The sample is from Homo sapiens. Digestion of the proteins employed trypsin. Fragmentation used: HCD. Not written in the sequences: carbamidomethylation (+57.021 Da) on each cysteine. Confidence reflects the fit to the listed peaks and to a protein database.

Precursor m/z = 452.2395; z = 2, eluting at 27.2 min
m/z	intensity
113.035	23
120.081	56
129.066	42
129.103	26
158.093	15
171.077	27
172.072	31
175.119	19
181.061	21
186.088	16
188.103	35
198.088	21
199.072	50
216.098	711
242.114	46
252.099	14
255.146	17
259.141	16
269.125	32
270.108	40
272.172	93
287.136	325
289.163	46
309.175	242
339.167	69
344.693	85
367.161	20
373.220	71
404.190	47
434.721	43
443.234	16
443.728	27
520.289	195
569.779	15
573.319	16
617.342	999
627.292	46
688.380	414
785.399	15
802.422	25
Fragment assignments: 175.119 = y1 +R | 272.172 = y2 +P | 373.220 = y3 +T | 520.289 = y4 +F | 617.342 = y5 +P | 309.175 = y5 2+ | 688.380 = y6 +A | 344.693 = y6 2+ | 802.422 = y7 +N | 216.098 = b2 +TN | 287.136 = b3 +A | 158.093 = y1-NH3 | 255.146 = y2-NH3 | 785.399 = y7-NH3 | 198.088 = b2-H2O | 199.072 = b2-NH3 | 269.125 = b3-H2O | 270.108 = b3-NH3 | 367.161 = b4-NH3 | 188.103 = a2 | 259.141 = a3 | 443.234 = precursor-H2O 2+ | 443.728 = precursor-NH3 2+ | 186.088 = internal NA | 120.081 = immonium F
Best candidate: TNAPFTPR
Conf.: 99%
Modified residues: none
Monoisotopic mass: 902.4610 Da
Mass error: +3.8 ppm
Intensity explained: 87%
Bonds covered: 7 of 7
Protein match: Adenylate kinase 8 (AK8, Q96MA6)
Position in protein: 263-270
Precursor neutral mass: 902.464 Da
Residues the ladder does not order: none